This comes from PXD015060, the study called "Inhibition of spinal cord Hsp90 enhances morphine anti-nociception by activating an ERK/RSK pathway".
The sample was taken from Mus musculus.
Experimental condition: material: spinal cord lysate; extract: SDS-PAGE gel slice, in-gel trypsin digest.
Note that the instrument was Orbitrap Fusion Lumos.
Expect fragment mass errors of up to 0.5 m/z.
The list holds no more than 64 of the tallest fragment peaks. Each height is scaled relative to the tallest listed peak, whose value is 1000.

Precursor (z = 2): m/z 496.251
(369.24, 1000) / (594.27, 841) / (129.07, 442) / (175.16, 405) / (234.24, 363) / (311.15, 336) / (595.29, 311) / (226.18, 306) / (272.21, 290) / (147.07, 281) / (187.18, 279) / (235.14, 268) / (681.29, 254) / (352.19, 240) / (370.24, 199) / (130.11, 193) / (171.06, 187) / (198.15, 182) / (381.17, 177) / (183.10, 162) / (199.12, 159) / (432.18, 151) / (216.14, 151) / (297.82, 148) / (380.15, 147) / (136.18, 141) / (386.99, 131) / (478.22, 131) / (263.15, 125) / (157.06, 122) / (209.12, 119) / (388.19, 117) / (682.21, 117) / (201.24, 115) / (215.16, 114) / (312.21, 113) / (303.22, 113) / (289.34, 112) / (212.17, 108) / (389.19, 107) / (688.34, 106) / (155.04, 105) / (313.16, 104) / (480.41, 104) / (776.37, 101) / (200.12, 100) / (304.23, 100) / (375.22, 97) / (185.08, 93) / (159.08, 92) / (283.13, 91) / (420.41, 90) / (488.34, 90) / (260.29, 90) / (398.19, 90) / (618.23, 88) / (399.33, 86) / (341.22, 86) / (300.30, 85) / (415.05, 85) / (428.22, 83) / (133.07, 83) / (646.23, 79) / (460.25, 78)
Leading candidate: [Ammonia-loss]-QAQSPQPPR - almost certain, 99%
Modifications: ammonia loss on the N-terminus
Formula: C42H66N14O14
Calculated mass: 990.4883 Da
Observed mass: 990.487 Da
Explained peaks:
(369.24, 1000) = y3 / (594.27, 841) = y5 / (129.07, 442) = unassigned / (175.16, 405) = y1 / (234.24, 363) = unassigned / (311.15, 336) = b3 / (595.29, 311) = y5 iso1 / (226.18, 306) = unassigned / (272.21, 290) = y2 / (147.07, 281) = unassigned / (187.18, 279) = unassigned / (235.14, 268) = unassigned / (681.29, 254) = y6 / (352.19, 240) = y3-17 / (370.24, 199) = y3 iso1 / (130.11, 193) = unassigned / (171.06, 187) = unassigned / (198.15, 182) = unassigned / (381.17, 177) = b4-17 / (183.10, 162) = b2 / (199.12, 159) = unassigned / (432.18, 151) = unassigned / (216.14, 151) = unassigned / (297.82, 148) = y5^2 / (380.15, 147) = b4-18 / (136.18, 141) = unassigned / (386.99, 131) = unassigned / (478.22, 131) = b5-17 / (263.15, 125) = unassigned / (157.06, 122) = unassigned / (209.12, 119) = unassigned / (388.19, 117) = unassigned / (682.21, 117) = y6 iso1 / (201.24, 115) = unassigned / (215.16, 114) = unassigned / (312.21, 113) = unassigned / (303.22, 113) = unassigned / (289.34, 112) = unassigned / (212.17, 108) = unassigned / (389.19, 107) = unassigned / (688.34, 106) = unassigned / (155.04, 105) = a2 / (313.16, 104) = unassigned / (480.41, 104) = unassigned / (776.37, 101) = unassigned / (200.12, 100) = unassigned / (304.23, 100) = unassigned / (375.22, 97) = unassigned / (185.08, 93) = unassigned / (159.08, 92) = unassigned / (283.13, 91) = a3 / (420.41, 90) = unassigned / (488.34, 90) = unassigned / (260.29, 90) = unassigned / (398.19, 90) = b4 / (618.23, 88) = unassigned / (399.33, 86) = unassigned / (341.22, 86) = y6^2 / (300.30, 85) = unassigned / (415.05, 85) = unassigned / (428.22, 83) = unassigned / (133.07, 83) = unassigned / (646.23, 79) = unassigned / (460.25, 78) = unassigned